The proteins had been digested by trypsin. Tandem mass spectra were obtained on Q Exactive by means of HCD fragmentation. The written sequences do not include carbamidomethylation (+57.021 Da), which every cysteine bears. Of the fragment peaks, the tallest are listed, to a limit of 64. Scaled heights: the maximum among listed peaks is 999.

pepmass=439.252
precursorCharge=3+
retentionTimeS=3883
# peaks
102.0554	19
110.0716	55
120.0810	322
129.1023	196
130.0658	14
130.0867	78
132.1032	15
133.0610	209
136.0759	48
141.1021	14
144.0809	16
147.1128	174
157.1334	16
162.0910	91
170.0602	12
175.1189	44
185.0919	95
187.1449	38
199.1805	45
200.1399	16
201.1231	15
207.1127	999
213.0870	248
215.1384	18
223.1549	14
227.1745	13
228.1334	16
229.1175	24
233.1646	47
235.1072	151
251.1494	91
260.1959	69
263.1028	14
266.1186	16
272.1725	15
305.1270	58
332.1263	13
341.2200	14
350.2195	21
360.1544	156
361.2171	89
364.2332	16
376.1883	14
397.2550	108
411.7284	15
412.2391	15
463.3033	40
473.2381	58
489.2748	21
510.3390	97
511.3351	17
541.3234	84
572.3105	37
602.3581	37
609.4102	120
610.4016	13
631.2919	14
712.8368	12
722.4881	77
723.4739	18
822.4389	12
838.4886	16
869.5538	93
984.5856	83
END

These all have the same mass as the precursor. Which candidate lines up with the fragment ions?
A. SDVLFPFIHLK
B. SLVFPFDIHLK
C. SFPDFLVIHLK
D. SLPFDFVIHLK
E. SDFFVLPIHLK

The peptide is SFPDFLVIHLK (C). Ion matches (b and y): 4 for A, 5 for B, 10 for C, 6 for D and 4 for E.

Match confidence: secure
Peak annotations: 110.0716 (H immonium) | 120.0810 (F immonium) | 129.1023 (y(1)-18) | 130.0867 (y(1)-17) | 147.1128 (y(1)) | 185.0919 (PD-28 internal) | 207.1127 (a(2)) | 213.0870 (PD internal) | 223.1549 (IH-28 internal) | 235.1072 (b(2)) | 251.1494 (IH internal) | 260.1959 (y(2)) | 263.1028 (DF internal) | 350.2195 (VIH internal) | 360.1544 (FPD internal) | 361.2171 (y(9)(3+)) | 364.2332 (IHL internal) | 376.1883 (DFL internal) | 397.2550 (y(3)) | 463.3033 (LVIH internal) | 473.2381 (PDFL internal) | 510.3390 (y(4)) | 541.3234 (y(9)(2+)) | 572.3105 (PDFLV internal) | 609.4102 (y(5)) | 722.4881 (y(6)) | 869.5538 (y(7)) | 984.5856 (y(8))